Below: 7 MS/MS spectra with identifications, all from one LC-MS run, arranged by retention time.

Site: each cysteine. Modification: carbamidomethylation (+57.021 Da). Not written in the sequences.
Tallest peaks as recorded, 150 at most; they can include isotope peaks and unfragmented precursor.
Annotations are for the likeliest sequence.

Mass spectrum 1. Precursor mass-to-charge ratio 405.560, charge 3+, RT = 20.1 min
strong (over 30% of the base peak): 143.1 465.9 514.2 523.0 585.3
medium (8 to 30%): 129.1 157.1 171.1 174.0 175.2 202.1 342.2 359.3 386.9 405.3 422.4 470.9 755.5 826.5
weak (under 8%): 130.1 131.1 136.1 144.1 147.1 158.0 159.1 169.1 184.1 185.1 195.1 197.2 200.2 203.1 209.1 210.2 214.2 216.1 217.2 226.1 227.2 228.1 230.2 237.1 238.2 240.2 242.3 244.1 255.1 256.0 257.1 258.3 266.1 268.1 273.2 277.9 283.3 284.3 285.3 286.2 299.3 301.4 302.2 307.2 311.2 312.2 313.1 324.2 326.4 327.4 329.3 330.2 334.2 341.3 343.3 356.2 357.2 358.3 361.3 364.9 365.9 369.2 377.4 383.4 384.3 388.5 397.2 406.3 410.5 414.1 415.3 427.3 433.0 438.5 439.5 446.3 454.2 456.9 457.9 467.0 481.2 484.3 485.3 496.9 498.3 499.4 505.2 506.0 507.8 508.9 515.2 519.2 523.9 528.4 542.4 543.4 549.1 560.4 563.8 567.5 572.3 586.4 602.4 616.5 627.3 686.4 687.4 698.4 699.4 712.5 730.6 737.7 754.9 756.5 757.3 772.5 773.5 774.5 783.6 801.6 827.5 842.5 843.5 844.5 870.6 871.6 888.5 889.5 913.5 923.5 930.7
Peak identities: 175.2 y1, 359.3 y3, 602.4 y5, 772.5 y7, 386.9 y7++, 422.4 y8++, 465.9 y9++, 523.0 y10++, 171.1 b2, 157.1 y1-H2O, 755.5 y7-NH3, 826.5 y8-NH3, 143.1 a2, 756.5 y7-NH3 isotope, 773.5 y7 isotope, 827.5 y8-NH3 isotope
Candidates, best first:
* AVNSAGISRPSR (confident)
Modifications: none
Explained intensity: 41%
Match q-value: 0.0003
Protein: Myomesin-2 (MYOM2, P54296)

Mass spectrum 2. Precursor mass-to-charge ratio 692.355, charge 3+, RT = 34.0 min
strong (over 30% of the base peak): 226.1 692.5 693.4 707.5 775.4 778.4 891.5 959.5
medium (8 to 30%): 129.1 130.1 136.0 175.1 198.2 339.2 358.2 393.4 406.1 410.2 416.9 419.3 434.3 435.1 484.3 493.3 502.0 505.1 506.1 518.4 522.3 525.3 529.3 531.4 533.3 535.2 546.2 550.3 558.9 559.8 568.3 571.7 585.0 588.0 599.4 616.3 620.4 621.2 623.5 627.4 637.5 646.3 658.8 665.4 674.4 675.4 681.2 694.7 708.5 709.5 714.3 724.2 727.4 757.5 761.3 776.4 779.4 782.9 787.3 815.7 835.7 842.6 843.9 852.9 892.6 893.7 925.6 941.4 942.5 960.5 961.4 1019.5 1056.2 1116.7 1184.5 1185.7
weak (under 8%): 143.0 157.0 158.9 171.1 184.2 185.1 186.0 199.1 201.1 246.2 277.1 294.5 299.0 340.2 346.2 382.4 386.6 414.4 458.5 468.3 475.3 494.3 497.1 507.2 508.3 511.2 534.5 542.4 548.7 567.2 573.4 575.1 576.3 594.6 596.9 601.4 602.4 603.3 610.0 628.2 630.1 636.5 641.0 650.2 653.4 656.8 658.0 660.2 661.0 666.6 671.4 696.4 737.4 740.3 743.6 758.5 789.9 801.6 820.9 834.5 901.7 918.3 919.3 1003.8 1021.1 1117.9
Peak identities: 175.1 y1, 434.3 y4, 533.3 y5, 620.4 y6, 707.5 y7, 778.4 y8, 891.5 y9, 1019.5 y10, 1116.7 y11, 558.9 y11++, 775.4 b7, 959.5 b9, 534.5 y5 isotope, 708.5 y7 isotope, 776.4 b7 isotope, 892.6 y9 isotope, 960.5 b9 isotope, 1117.9 y11 isotope
Candidates, best first:
* KTSNSQEPSPQLASSVASTR (confident)
Modifications: none
Explained intensity: 23%
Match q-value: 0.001
Protein: Isoform 6 of PDZ and LIM domain protein 5 (PDLIM5, Q96HC4-6)

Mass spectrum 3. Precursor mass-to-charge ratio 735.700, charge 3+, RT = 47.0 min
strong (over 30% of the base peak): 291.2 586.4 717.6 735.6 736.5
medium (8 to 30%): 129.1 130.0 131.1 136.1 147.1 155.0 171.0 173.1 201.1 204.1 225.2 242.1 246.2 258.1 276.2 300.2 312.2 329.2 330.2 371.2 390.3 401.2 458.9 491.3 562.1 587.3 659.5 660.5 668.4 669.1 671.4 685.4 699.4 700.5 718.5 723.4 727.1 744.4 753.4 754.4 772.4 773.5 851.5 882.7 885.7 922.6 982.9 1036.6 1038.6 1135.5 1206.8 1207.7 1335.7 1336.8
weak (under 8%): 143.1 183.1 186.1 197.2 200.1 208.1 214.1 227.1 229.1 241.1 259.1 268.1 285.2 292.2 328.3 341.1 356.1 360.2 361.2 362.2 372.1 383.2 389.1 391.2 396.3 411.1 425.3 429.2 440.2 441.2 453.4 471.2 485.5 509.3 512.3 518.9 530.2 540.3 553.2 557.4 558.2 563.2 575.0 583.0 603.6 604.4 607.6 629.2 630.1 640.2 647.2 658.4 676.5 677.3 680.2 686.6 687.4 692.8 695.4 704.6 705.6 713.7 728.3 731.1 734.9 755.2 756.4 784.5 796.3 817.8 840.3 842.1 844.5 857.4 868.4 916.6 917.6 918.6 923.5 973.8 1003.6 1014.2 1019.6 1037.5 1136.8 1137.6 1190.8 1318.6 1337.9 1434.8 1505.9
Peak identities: 147.1 y1, 276.2 y2, 389.1 y3, 723.4 y6, 851.5 y7, 922.6 y8, 1036.6 y9, 1135.5 y10, 1206.8 y11, 1335.7 y12, 668.4 y12++, 1434.8 y13, 1505.9 y14, 882.7 y16++, 982.9 y18++, 242.1 b2, 371.2 b3, 129.1 y1-H2O, 225.2 b2-NH3, 214.1 a2, 753.4 b7-H2O or y14++, 923.5 y8 isotope, 1037.5 y9 isotope, 1207.7 y11 isotope, 1336.8 y12 isotope
Candidates, best first:
* LQEAEEAVEAVNAKCSSLEK (confident)
Modifications: only the fixed ones
Explained intensity: 20%
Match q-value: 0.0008
Protein: Myosin-7 (MYH7, P12883)

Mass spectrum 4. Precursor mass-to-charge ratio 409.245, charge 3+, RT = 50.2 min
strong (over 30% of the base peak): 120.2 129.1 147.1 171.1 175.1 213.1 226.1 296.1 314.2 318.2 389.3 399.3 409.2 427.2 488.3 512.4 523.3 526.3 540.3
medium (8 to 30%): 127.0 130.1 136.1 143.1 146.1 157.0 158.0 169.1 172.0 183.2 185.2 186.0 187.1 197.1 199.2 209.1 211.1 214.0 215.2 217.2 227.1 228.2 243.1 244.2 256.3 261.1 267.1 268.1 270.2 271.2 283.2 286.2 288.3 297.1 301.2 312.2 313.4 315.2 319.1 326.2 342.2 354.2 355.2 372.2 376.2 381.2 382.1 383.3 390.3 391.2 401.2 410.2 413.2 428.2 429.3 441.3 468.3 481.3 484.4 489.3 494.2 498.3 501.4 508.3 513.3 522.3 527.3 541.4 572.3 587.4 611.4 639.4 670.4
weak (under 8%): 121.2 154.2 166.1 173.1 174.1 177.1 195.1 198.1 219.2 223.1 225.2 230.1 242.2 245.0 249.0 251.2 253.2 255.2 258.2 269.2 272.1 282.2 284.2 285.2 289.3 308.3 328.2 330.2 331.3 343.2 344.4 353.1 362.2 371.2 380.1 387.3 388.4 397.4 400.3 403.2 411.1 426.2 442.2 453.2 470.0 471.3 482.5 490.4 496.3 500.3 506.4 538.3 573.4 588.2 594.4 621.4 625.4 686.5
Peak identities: 147.1 y1, 261.1 y2, 318.2 y3, 389.3 y4, 488.3 y5, 587.4 y6, 686.5 y7, 508.3 y10++, 211.1 b2, 326.2 b3, 427.2 b4, 639.4 b6, 129.1 y1-H2O, 243.1 y2-H2O, 244.2 y2-NH3, 301.2 y3-NH3, 522.3 b5-H2O, 183.2 a2, 540.3 b5 or b11++, 390.3 y4 isotope, 428.2 b4 isotope, 489.3 y5 isotope, 588.2 y6 isotope
Candidates, best first:
* IPDTIVVVAGNK (confident)
Modifications: none
Explained intensity: 30%
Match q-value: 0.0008
Protein: Myosin-binding protein C, cardiac-type (MYBPC3, Q14896)

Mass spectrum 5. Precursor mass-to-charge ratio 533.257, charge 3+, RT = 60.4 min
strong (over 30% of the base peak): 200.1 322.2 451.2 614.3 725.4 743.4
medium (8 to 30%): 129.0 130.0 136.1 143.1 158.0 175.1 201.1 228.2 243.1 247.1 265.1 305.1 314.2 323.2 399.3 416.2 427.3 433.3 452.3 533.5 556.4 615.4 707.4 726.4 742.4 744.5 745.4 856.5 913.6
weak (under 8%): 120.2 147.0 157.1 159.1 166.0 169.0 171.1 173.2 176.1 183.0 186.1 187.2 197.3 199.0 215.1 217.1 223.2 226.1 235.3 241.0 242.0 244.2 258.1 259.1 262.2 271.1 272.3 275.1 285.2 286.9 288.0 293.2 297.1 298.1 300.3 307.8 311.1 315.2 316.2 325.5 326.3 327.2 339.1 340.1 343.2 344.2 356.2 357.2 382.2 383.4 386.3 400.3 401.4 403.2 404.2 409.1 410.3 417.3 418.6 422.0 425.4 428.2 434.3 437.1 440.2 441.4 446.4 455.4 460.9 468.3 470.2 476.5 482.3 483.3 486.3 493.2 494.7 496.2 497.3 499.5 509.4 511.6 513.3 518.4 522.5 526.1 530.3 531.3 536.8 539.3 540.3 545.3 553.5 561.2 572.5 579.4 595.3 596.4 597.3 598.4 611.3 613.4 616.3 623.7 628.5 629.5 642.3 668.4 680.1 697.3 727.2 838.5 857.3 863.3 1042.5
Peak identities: 175.1 y1, 322.2 y2, 451.2 y3, 614.3 y4, 743.4 y5, 856.5 y6, 913.6 y7, 200.1 b2, 314.2 b3, 427.3 b4, 556.4 b5, 742.4 b7, 433.3 y3-H2O, 725.4 y5-H2O, 399.3 a4, 158.0 y1-NH3 or b3++, 120.2 imm(F), 136.1 imm(Y), 452.3 y3 isotope, 615.4 y4 isotope, 744.5 y5 isotope, 857.3 y6 isotope
Candidates, best first:
* AQNLEEGIEYEFR (confident)
Modifications: none
Explained intensity: 44%
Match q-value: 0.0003
Protein: Titin (TTN, Q8WZ42)

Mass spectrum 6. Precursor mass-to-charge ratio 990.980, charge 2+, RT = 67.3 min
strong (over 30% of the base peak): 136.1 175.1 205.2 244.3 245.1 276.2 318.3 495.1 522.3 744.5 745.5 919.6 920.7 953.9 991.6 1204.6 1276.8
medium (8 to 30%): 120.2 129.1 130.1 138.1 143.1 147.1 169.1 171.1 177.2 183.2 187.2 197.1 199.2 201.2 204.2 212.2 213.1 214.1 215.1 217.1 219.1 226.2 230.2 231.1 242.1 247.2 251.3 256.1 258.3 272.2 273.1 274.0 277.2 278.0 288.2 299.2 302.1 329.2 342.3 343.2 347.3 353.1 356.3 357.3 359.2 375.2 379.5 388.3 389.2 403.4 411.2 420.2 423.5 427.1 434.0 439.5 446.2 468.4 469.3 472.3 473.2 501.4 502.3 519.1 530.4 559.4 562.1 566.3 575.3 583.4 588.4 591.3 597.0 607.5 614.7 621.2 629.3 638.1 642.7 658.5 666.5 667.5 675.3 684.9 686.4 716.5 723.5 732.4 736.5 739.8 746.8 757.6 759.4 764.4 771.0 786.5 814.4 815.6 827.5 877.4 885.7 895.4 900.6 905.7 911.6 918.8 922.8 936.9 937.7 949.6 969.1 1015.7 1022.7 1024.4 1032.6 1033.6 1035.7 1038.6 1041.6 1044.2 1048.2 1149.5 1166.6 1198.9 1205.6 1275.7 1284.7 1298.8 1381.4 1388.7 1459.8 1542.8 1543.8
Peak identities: 147.1 y1, 244.3 y2, 472.3 y4, 764.4 y6, 1041.6 y8, 1204.6 y9, 1275.7 y10, 1388.7 y11, 1459.8 y12, 205.2 b2, 276.2 b3, 375.2 b4, 522.3 b5, 129.1 y1-H2O, 226.2 y2-H2O, 583.4 y5-H2O, 187.2 b2-H2O, 258.3 b3-H2O, 575.3 b6-H2O, 759.4 b8-H2O, 177.2 a2, 357.3 b4-H2O or y3, 120.2 imm(F), 136.1 imm(Y), 1205.6 y9 isotope
Candidates, best first:
* GFAVM[+15.9949]ALAYYNYEDLPK (confident)
Modifications: oxidation on M5
Explained intensity: 21%
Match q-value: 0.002

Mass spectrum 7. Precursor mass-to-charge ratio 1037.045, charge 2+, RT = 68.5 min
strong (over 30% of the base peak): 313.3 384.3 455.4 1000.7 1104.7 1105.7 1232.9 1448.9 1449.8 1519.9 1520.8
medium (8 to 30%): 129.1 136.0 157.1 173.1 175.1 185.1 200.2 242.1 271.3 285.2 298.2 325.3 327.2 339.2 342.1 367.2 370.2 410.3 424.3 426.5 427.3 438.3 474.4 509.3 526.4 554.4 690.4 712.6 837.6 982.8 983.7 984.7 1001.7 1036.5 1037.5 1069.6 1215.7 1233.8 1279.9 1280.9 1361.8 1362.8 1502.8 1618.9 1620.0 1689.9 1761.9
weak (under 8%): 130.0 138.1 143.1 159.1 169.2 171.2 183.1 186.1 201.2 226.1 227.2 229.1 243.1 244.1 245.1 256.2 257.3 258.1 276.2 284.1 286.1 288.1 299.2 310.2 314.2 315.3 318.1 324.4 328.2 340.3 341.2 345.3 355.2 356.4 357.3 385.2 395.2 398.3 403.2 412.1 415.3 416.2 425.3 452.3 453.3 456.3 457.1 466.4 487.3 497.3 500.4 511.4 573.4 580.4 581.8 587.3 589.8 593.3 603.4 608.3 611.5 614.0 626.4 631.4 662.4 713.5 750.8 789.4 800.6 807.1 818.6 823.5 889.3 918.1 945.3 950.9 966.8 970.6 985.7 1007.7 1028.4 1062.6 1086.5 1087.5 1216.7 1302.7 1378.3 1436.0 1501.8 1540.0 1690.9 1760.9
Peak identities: 175.1 y1, 474.4 y3, 603.4 y4, 690.4 y5, 837.6 y6, 1007.7 y8, 1104.7 y9, 1232.9 y10, 1361.8 y11, 1448.9 y12, 1519.9 y13, 1618.9 y14, 1689.9 y15, 185.1 b2, 313.3 b3, 384.3 b4, 455.4 b5, 554.4 b6, 712.6 b8, 271.3 y2-NH3, 1215.7 y10-NH3, 1501.8 y13-H2O, 1502.8 y13-NH3, 367.2 b4-NH3, 438.3 b5-NH3, 823.5 b9-H2O, 356.4 a4, 526.4 a6, 385.2 b4 isotope, 713.5 b8 isotope, 1105.7 y9 isotope, 1216.7 y10-NH3 isotope, 1233.8 y10 isotope, 1362.8 y11 isotope, 1449.8 y12 isotope, 1520.8 y13 isotope, 1620.0 y14 isotope, 1690.9 y15 isotope
Candidates, best first:
* ALQAAVASEQPGLFSEWLR (confident)
Modifications: none
Explained intensity: 48%
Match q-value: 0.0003
Protein: Titin (TTN, Q8WZ42)

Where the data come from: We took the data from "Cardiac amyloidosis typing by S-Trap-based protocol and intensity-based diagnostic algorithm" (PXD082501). Species of origin: Homo sapiens. Conditions of this sample: material: endomyocardial biopsy, amyloid-rich microdissected area; clinical group: cardiac amyloidosis; extract: S-Trap tryptic digest. The sample was digested using trypsin. Setup: Orbitrap Fusion, HCD. Fragment m/z values are accurate only to about 0.5.